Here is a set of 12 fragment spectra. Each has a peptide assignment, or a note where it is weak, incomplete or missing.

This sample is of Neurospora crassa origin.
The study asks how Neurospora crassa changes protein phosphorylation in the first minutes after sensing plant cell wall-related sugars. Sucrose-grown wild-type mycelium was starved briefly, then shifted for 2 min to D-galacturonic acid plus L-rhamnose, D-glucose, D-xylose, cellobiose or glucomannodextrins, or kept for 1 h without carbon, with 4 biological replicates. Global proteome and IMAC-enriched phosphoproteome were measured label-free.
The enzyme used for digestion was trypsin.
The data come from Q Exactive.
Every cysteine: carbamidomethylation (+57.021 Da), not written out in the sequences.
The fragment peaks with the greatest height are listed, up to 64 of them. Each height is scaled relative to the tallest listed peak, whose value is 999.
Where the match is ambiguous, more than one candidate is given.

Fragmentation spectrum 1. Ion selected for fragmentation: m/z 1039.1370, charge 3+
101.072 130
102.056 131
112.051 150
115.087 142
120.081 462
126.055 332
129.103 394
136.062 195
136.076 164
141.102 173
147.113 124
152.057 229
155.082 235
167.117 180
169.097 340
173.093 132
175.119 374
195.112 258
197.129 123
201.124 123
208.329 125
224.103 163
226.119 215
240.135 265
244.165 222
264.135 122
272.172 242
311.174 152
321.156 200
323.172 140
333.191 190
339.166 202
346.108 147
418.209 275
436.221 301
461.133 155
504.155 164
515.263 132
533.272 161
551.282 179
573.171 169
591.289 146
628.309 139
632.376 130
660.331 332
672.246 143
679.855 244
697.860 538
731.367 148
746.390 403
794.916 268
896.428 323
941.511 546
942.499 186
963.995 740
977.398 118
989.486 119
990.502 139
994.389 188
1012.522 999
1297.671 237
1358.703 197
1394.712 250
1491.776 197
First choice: QGT(ph)PGS(ph)VTGFPPPSGPPPPGMAPLAPTEGTR
Reliability: 0.50
Alternatives: QGT(ph)PGSVT(ph)GFPPPSGPPPPGMAPLAPTEGTR [0.30]; QGTPGS(ph)VT(ph)GFPPPSGPPPPGMAPLAPTEGTR [0.05]
Positional isomers that this scan does not fully resolve.
Neutral mass: 3114.389 Da
Explained peaks (first sequence):
* 101.072 = a1
* 102.056 = imm. E
* 120.081 = imm. F
* 141.102 = int AP-CO
* 155.082 = int PG
* 167.117 = int PP-CO
* 169.097 = int AP
* 175.119 = y1
* 195.112 = int PP
* 201.124 = int VT
* 333.191 = y3
* 339.166 = int PPSG
* 436.221 = int PPPSG
* 504.155 = b5-NH3
* 533.272 = int PPPSGP
* 660.331 = y6
* 697.860 = y14^2
* 731.367 = y7
* 746.390 = y15^2
* 794.916 = y16^2
* 941.511 = y9
* 963.995 = y20^2
* 994.389 = b10-H3PO4
* 1012.522 = y10
* 1297.671 = y13
* 1394.712 = y14
* 1491.776 = y15

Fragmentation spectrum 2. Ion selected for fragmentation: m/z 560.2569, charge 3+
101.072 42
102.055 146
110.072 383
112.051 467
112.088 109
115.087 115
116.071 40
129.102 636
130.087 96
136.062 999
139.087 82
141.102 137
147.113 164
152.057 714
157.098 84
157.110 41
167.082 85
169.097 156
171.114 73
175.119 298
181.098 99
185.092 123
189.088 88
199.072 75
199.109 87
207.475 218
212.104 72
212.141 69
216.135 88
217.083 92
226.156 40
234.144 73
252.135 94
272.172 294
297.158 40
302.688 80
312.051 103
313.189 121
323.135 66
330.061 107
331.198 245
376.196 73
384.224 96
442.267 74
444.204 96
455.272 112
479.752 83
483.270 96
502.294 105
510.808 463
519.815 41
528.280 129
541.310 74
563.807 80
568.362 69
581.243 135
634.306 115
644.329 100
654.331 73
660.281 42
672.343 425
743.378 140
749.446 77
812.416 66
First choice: NS(ph)DGVAPSKAPAQGSGR
Reliability: 0.90
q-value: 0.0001
Neutral mass: 1677.749 Da
Explained peaks:
* 101.072 = imm. Q
* 112.088 = imm. R-NH3
* 157.110 = y1-H2O
* 175.119 = y1
* 376.196 = y4
* 479.752 = y10^2
* 528.280 = y11^2
* 563.807 = y12^2
* 654.331 = y7-H2O
* 672.343 = y7
* 743.378 = y8

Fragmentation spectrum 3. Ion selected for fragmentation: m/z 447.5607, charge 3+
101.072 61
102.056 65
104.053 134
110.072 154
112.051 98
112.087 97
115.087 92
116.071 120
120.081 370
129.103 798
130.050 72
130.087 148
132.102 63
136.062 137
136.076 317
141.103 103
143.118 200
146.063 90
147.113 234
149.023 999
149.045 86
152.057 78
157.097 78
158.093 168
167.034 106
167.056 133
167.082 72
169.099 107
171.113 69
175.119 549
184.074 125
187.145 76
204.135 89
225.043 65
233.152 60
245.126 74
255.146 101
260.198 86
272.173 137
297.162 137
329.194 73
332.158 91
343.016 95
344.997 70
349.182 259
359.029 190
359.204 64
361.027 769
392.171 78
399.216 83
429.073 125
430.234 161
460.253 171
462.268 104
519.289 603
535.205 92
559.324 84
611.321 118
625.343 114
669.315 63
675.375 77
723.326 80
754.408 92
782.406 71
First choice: GRS(ph)ATLGVGISSR
Reliability: 0.70
Alternatives: GRSAT(ph)LGVGISSR [0.30]
Positional isomers that this scan does not fully resolve.
Neutral mass: 1339.660 Da
Explained peaks (first sequence):
* 112.087 = imm. R-NH3
* 158.093 = y1-NH3
* 175.119 = y1
* 245.126 = y2-NH3
* 329.194 = y7-H2O^2
* 332.158 = y3-NH3
* 349.182 = y3
* 462.268 = y4
* 519.289 = y5
* 535.205 = b5-H2O
* 625.343 = b7-H3PO4
* 675.375 = y7
* 723.326 = b7

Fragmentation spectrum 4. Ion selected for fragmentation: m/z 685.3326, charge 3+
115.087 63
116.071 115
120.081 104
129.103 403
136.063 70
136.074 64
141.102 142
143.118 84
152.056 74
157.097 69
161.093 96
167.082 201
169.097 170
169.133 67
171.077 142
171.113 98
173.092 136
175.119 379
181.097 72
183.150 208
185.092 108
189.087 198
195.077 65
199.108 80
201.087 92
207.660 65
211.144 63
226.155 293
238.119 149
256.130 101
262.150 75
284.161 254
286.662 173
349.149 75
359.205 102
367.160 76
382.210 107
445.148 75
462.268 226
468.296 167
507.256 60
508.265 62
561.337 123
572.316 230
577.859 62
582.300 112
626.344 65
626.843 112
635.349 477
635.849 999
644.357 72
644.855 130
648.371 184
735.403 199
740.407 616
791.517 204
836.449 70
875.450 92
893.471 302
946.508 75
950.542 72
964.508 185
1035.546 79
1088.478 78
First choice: TSLPSAPS(ph)PTAAGTSSVSLSR
Reliability: 0.75
Alternatives: TSLPS(ph)APSPTAAGTSSVSLSR [0.15]
Positional isomers that this scan does not fully resolve.
Neutral mass: 2052.976 Da
Explained peaks (first sequence):
* 161.093 = a2
* 171.077 = b2-H2O
* 175.119 = y1
* 189.087 = b2
* 238.119 = int PSA-H2O
* 256.130 = int PSA
* 262.150 = y2
* 284.161 = b3-H2O
* 462.268 = y4
* 561.337 = y5
* 648.371 = y6
* 735.403 = y7
* 836.449 = y8
* 893.471 = y9
* 964.508 = y10
* 1035.546 = y11

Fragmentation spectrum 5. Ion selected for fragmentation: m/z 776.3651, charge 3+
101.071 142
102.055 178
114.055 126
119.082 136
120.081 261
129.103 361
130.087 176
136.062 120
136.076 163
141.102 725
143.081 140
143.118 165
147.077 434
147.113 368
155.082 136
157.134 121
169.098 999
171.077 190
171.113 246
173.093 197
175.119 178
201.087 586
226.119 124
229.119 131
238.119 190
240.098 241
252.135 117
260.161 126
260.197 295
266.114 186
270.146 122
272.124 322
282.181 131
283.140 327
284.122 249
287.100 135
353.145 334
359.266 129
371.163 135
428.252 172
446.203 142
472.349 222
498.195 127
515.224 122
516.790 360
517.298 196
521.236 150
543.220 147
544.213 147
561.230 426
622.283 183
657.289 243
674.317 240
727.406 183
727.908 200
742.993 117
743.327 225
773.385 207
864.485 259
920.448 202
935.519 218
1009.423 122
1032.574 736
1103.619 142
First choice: (ac)-ASTS(ph)PATTNGDVAPANYDLVLK
Reliability: 0.55
Alternatives: (ac)-AST(ph)SPATTNGDVAPANYDLVLK [0.25]; (ac)-ASTSPATT(ph)NGDVAPANYDLVLK [0.05]; (ac)-ASTSPAT(ph)TNGDVAPANYDLVLK [0.05]
Positional isomers that this scan does not fully resolve.
Neutral mass: 2326.073 Da
Explained peaks (first sequence):
* 114.055 = b1
* 129.103 = y1-H2O
* 130.087 = y1-NH3
* 136.076 = imm. Y
* 147.113 = y1
* 173.093 = a2
* 201.087 = b2
* 252.135 = int PAT-H2O
* 260.197 = y2
* 270.146 = int PAT
* 272.124 = int GDV
* 283.140 = int PAN
* 284.122 = b3-H2O
* 287.100 = int NGD
* 359.266 = y3
* 446.203 = int PANY
* 472.349 = y4
* 516.790 = y9^2
* 561.230 = int PANYD
* 674.317 = int PANYDL
* 864.485 = y7
* 935.519 = y8
* 1032.574 = y9
* 1103.619 = y10

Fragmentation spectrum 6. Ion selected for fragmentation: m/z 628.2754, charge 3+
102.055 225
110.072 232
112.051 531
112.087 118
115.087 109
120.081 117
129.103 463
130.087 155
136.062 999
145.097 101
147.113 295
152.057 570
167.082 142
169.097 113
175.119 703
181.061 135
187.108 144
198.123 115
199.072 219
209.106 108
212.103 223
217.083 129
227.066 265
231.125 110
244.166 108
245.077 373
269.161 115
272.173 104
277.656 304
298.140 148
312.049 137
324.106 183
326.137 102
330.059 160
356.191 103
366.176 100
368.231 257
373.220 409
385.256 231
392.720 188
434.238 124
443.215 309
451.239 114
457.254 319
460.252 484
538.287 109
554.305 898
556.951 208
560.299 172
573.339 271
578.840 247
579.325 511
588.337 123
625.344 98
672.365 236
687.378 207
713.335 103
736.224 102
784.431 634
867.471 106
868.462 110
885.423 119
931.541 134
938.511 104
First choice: EDVAS(ph)KHAT(ph)PNLSPTR
Reliability: 0.99
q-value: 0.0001
Neutral mass: 1881.804 Da
Explained peaks:
* 102.055 = a1
* 110.072 = imm. H
* 112.087 = imm. R-NH3
* 175.119 = y1
* 217.083 = a2
* 227.066 = b2-H2O
* 245.077 = b2
* 326.137 = b3-H2O
* 356.191 = y3-NH3
* 373.220 = y3
* 392.720 = y7^2
* 434.238 = y8-H3PO4^2
* 460.252 = y4
* 538.287 = y10-H3PO4^2
* 573.339 = y5
* 687.378 = y6
* 784.431 = y7
* 867.471 = y8-H3PO4
* 938.511 = y9-H3PO4

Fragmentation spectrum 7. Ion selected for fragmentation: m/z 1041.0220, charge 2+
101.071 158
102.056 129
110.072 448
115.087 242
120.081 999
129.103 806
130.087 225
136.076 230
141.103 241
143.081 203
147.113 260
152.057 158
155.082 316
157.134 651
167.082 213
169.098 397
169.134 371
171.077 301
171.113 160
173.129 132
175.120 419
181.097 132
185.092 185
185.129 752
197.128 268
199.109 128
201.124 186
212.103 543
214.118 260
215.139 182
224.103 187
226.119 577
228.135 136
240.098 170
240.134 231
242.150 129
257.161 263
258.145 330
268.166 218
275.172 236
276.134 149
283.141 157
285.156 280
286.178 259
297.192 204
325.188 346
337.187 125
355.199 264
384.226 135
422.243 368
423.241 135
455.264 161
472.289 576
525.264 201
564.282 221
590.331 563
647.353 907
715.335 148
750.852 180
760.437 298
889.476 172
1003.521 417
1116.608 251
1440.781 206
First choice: ALTSST(ph)PNLLNELGPAFQK
Reliability: 0.55
Alternatives: ALTSS(ph)TPNLLNELGPAFQK [0.20]; ALTS(ph)STPNLLNELGPAFQK [0.20]
Positional isomers that this scan does not fully resolve.
Neutral mass: 2080.029 Da
Explained peaks (first sequence):
* 101.071 = imm. Q
* 102.056 = imm. E
* 120.081 = imm. F
* 129.103 = y1-H2O
* 130.087 = y1-NH3
* 147.113 = y1
* 157.134 = a2
* 185.129 = b2
* 226.119 = int GPA
* 257.161 = y2-H2O
* 258.145 = y2-NH3
* 268.166 = b3-H2O
* 275.172 = y2
* 286.178 = b3
* 325.188 = int PNL
* 355.199 = b4-H2O
* 422.243 = y3
* 455.264 = int NLLN
* 590.331 = y5
* 647.353 = y6
* 760.437 = y7
* 889.476 = y8
* 1003.521 = y9
* 1116.608 = y10
* 1440.781 = y13

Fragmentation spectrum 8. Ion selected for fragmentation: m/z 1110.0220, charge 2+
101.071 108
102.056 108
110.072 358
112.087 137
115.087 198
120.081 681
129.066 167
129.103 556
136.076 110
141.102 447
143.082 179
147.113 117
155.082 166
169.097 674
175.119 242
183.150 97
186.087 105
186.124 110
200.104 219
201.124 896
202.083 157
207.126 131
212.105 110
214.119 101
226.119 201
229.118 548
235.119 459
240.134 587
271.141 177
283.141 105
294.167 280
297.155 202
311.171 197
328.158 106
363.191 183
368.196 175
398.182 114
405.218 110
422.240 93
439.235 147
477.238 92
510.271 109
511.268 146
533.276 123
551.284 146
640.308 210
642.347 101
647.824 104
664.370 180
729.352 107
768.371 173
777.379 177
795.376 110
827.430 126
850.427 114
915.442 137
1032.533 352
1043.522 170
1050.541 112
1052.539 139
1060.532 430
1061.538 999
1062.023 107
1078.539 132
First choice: RHS(ph)NVSNPSVPHYLEQFK
Reliability: 0.55
Alternatives: RHSNVSNPS(ph)VPHYLEQFK [0.25]; RHSNVS(ph)NPSVPHYLEQFK [0.15]
Positional isomers that this scan does not fully resolve.
Neutral mass: 2218.029 Da
Explained peaks (first sequence):
* 101.071 = imm. Q
* 102.056 = imm. E
* 110.072 = imm. H
* 112.087 = imm. R-NH3
* 120.081 = imm. F
* 129.103 = y1-H2O
* 136.076 = imm. Y
* 147.113 = y1
* 294.167 = b2
* 363.191 = b3-H3PO4
* 398.182 = int PHY
* 405.218 = y3-NH3
* 422.240 = y3
* 511.268 = int PHYL
* 533.276 = y4-H2O
* 551.284 = y4
* 640.308 = int PHYLE
* 647.824 = b12-H3PO4^2
* 664.370 = y5
* 729.352 = b13-H3PO4^2
* 768.371 = int PHYLEQ
* 777.379 = b7-H3PO4
* 827.430 = y6
* 850.427 = b15-H3PO4^2
* 1043.522 = y8-H2O
* 1060.532 = b10-H3PO4
* 1061.538 = y8

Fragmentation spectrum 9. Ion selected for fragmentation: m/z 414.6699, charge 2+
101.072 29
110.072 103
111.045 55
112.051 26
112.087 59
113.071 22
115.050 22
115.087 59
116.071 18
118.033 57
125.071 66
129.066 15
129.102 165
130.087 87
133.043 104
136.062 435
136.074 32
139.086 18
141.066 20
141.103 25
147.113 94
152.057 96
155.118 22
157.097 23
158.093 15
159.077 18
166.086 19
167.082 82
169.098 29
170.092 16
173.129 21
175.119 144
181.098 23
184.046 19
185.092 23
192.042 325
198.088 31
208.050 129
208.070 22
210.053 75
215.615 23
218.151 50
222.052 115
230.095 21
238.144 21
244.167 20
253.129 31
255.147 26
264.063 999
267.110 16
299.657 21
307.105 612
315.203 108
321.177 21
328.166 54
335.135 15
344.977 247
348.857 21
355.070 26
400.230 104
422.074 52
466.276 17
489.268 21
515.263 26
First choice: GGTS(ph)MPAK
Reliability: 0.60
Alternatives: GGT(ph)SMPAK [0.30]
Positional isomers that this scan does not fully resolve.
Neutral mass: 827.325 Da
Explained peaks (first sequence):
* 115.050 = b2
* 129.102 = y1-H2O
* 130.087 = y1-NH3
* 147.113 = y1
* 198.088 = b3-H2O
* 218.151 = y2
* 315.203 = y3
* 515.263 = y5-H3PO4

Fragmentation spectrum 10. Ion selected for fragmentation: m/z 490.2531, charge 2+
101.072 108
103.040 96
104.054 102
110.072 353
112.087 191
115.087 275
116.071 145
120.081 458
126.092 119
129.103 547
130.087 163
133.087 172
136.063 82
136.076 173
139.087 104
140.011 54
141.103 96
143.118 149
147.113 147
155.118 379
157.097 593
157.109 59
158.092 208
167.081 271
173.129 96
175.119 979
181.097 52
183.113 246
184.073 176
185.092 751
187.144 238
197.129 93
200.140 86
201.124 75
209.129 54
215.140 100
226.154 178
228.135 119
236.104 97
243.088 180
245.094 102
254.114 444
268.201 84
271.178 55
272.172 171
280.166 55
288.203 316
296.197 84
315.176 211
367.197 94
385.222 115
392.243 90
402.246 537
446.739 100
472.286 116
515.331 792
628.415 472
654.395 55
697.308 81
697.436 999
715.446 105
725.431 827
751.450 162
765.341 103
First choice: SPS(ph)LLNLR
Reliability: 0.70
Alternatives: S(ph)PSLLNLR [0.25]
Positional isomers that this scan does not fully resolve.
Neutral mass: 978.492 Da
Explained peaks (first sequence):
* 112.087 = imm. R-NH3
* 157.097 = a2
* 157.109 = y1-H2O
* 158.092 = y1-NH3
* 167.081 = b2-H2O
* 175.119 = y1
* 185.092 = b2
* 200.140 = int LN-CO
* 228.135 = int LN
* 254.114 = b3-H3PO4
* 271.178 = y2-NH3
* 288.203 = y2
* 367.197 = b4-H3PO4
* 385.222 = y3-NH3
* 402.246 = y3
* 446.739 = y7^2
* 515.331 = y4
* 628.415 = y5
* 697.436 = y6-H3PO4

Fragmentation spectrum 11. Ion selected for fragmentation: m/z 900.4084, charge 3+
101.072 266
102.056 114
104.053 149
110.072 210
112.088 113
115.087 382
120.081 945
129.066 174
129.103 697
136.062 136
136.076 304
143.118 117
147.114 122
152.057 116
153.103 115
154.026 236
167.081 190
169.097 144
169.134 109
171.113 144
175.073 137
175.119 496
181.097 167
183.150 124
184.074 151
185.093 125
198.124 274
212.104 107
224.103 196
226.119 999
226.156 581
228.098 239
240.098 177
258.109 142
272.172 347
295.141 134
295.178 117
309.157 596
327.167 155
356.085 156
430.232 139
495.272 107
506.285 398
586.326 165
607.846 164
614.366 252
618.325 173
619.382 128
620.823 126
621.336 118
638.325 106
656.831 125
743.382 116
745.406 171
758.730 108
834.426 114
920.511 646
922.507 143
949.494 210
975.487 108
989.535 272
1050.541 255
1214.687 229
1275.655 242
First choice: EGMEMQNVS(ph)PQLPQTGFMGPTALR
Reliability: 0.90
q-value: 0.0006
Neutral mass: 2698.203 Da
Explained peaks:
* 101.072 = imm. Q
* 102.056 = a1
* 104.053 = imm. M
* 112.088 = imm. R-NH3
* 120.081 = imm. F
* 175.119 = y1
* 614.366 = y6
* 638.325 = y12^2
* 745.406 = y7
* 949.494 = y9
* 1050.541 = y10
* 1275.655 = y12

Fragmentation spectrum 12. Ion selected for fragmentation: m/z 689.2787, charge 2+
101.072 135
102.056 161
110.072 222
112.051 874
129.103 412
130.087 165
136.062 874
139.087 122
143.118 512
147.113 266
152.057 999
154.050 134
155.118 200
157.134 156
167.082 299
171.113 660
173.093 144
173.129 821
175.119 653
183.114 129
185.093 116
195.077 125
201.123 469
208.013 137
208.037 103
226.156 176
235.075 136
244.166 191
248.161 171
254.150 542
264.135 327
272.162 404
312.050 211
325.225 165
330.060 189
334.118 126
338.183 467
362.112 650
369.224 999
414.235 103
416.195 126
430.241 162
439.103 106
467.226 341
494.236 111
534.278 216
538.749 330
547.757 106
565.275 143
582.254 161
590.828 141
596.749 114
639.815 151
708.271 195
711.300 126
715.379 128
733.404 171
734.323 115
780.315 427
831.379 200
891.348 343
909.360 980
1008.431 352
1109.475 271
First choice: VATVES(ph)EDEYR
Reliability: 0.90
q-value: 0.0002
Neutral mass: 1376.543 Da
Explained peaks:
* 102.056 = imm. E
* 143.118 = a2
* 171.113 = b2
* 175.119 = y1
* 244.166 = a3
* 254.150 = b3-H2O
* 272.162 = b3
* 338.183 = y2
* 467.226 = y3
* 582.254 = y4
* 711.300 = y5
* 780.315 = y6-H3PO4
* 909.360 = y7-H3PO4
* 1008.431 = y8-H3PO4
* 1109.475 = y9-H3PO4